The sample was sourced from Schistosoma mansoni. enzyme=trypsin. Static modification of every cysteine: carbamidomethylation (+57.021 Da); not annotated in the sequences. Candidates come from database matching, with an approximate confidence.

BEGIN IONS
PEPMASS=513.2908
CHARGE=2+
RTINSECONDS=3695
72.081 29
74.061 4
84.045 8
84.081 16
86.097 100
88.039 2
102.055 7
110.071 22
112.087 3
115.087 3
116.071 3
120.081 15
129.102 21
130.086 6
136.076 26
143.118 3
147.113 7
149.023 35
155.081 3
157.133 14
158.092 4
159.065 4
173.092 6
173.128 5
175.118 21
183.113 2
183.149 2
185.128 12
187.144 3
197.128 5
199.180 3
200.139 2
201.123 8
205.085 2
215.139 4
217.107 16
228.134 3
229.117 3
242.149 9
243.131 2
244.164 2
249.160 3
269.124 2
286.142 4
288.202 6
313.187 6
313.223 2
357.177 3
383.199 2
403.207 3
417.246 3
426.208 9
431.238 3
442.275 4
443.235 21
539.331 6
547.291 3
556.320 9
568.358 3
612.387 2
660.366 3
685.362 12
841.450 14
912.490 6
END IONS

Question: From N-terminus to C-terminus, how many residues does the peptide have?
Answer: Length: 10 residues.

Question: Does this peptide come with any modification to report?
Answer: No modification to report.

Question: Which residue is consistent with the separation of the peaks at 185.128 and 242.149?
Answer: A difference of 57.021 is observed; it matches glycine (G), residue mass 57.021.

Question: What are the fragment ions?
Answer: 175.12 y1 +R | 443.24 y4 +PGN | 556.32 y5 +I | 685.36 y6 +E | 841.45 y8 +GV | 912.49 y9 +A | 185.13 b2 +IA | 242.15 b3 +G | 158.09 y1-NH3 | 426.21 y4-NH3 | 157.13 a2 | 155.08 internal PG | 201.12 internal VE-CO | 228.13 internal AGV | 229.12 internal VE | 269.12 internal PGN | 357.18 internal AGVE | 72.08 immonium V | 84.05 immonium E-H2O | 86.10 immonium L/I | 102.06 immonium E | 112.09 immonium R-NH3

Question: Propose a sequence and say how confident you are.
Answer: {"IAGVEIPGNR": "99%"}

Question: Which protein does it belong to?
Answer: Putative cyclin (G4V5I6), residues 267 to 276.

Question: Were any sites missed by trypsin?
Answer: Count: 0.

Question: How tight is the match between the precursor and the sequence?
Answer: A theoretical m/z of 513.2905 puts the error at +0.5 ppm.